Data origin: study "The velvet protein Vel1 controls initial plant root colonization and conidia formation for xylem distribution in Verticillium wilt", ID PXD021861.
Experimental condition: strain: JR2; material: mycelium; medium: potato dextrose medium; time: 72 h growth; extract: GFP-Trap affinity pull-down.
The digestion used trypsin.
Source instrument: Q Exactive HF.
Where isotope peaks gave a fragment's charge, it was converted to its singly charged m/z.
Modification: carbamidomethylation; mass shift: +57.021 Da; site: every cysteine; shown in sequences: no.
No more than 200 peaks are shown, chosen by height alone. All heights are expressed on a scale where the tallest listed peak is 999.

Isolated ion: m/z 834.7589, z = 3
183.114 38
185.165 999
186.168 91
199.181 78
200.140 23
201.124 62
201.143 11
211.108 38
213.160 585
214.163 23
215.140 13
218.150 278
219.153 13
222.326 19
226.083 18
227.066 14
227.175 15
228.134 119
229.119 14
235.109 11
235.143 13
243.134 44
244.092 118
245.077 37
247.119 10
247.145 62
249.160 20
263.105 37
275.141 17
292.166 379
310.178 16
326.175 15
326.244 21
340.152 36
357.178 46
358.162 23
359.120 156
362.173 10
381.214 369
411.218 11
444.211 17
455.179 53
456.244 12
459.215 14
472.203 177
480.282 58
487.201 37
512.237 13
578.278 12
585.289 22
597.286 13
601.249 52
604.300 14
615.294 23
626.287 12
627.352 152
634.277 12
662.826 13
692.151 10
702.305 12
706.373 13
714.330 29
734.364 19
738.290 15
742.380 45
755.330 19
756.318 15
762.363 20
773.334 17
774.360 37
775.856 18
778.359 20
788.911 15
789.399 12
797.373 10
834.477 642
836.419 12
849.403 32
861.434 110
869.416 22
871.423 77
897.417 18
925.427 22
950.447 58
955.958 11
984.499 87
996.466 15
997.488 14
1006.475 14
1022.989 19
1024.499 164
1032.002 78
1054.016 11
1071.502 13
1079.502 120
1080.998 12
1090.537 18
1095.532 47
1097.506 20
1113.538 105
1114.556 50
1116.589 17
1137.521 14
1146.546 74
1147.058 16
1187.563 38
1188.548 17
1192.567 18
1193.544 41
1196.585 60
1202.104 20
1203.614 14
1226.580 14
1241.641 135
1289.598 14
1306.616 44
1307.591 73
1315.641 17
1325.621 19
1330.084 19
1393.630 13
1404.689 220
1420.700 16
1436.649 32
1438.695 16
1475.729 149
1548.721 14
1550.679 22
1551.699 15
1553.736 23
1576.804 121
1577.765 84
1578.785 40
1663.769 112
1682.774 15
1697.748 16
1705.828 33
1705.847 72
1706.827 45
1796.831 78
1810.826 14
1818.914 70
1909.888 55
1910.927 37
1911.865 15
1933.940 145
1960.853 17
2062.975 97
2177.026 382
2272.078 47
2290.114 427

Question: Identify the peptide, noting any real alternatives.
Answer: VIINEDLETAYKELEDFVYKA (prob. 99%)

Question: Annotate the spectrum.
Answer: 185.165 [a2] | 186.168 [a2 M+1] | 199.181 [internal II-CO] | 200.140 [y2-H2O] | 201.124 [y2-NH3] | 213.160 [b2] | 214.163 [b2 M+1] | 215.140 [internal LE-CO] | 218.150 [y2] | 219.153 [y2 M+1] | 226.083 [internal NE-H2O] | 227.066 [internal ED-H2O] | 227.175 [internal II] | 228.134 [internal IN] | 229.119 [internal DL] | 235.109 [internal AY] | 243.134 [internal LE] | 244.092 [internal NE] | 245.077 [internal ED] | 247.145 [internal FV] | 263.105 [internal DF] | 292.166 [internal YK] | 326.244 [b3] | 340.152 [internal EDL-H2O] | 357.178 [internal INE] | 358.162 [internal EDL] | 359.120 [internal NED] | 362.173 [internal DFV] | 381.214 [y3] | 472.203 [internal INED] | 480.282 [y4] | 487.201 [internal EDLE] | 627.352 [y5] | 742.380 [y6] | 871.423 [y7] | 984.499 [y8] | 1022.989 [y17-H2O 2+] | 1032.002 [y17 2+] | 1095.532 [y9-H2O] | 1113.538 [y9] | 1202.104 [y20 2+] | 1241.641 [y10] | 1404.689 [y11] | 1475.729 [y12] | 1576.804 [y13] | 1705.828 [y14] | 1706.827 [y14 M+1] | 1818.914 [y15] | 1933.940 [y16] | 2062.975 [y17] | 2177.026 [y18] | 2272.078 [y19-H2O] | 2290.114 [y19]

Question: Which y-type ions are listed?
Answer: y2, y3, y4, y5, y6, y7, y8, y9, y10, y11, y12, y13, y14, y15, y16, y17, y18, y19 and y20.